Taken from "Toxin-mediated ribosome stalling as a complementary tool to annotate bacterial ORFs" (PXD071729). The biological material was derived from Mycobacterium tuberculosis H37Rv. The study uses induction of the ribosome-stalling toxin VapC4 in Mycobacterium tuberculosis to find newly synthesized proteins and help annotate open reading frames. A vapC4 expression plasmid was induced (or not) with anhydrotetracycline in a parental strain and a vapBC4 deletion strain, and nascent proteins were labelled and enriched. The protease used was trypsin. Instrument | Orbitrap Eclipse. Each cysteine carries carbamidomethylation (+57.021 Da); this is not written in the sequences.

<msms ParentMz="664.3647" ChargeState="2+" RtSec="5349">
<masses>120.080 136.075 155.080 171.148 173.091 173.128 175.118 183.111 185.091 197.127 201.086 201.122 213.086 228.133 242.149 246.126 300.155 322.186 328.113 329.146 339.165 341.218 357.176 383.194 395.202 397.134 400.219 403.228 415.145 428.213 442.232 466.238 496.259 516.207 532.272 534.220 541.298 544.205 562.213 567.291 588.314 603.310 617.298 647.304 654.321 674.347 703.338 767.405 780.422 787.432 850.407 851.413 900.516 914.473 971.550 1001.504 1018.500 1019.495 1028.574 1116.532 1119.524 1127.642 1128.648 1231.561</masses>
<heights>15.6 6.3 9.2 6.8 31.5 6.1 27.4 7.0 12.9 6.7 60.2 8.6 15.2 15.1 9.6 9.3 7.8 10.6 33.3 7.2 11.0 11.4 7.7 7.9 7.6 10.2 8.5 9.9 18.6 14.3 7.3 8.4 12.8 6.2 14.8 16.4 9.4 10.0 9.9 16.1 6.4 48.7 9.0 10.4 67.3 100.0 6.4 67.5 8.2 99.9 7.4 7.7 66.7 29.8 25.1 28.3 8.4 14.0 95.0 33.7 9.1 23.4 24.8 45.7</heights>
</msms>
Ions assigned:
175.12	y1 +R
403.23	y3 +VE
532.27	y4 +E
603.31	y5 +A
674.35	y6 +A
787.43	y7 +L
900.52	y8 +L
971.55	y9 +A
1028.57	y10 +G
1127.64	y11 +V
201.09	b2 +AE
300.16	b3 +V
357.18	b4 +G
428.21	b5 +A
541.30	b6 +L
339.17	b4-H2O
173.09	a2
400.22	a5
228.13	internal VGA
242.15	internal GAL
341.22	internal VGAL
1128.65	y11 isotope
Best candidate: AEVGALLAAEVER
ID confidence: very strong
Not ruled out: nothing close
PTMs: none
Formula: C57H98N16O20
Error: +0.4 ppm
Explained intensity: 53%
Backbone bonds with an ion: 10 of 12
Observed mass: 1326.715 Da
Residues the ladder does not order: A1-E2, V11-E12